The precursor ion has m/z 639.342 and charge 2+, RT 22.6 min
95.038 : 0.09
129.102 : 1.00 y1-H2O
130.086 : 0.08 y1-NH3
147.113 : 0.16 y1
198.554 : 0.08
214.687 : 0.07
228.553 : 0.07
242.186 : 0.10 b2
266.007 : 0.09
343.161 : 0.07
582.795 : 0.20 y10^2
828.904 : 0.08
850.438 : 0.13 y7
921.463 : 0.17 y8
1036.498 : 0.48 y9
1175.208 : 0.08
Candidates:
- LKDASKEDIMK, probability 0.99
Elemental formula: C54H96N14O19S; Calculated monoisotopic mass: 1276.6697 Da; Cleavages seen: 5 of 10; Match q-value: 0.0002; Protein's organism: Bacillus atrophaeus; Order not shown by the fragments: S5-M10

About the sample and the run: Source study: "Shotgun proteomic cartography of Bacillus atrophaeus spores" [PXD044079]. Source species: Bacillus atrophaeus ATCC 9372. Conditions of this sample: strain: ATCC 9372; material: spores; extract: SDS-PAGE single band, trypsin digest. The peptides come from proteins digested with trypsin. Recorded on Q Exactive HF.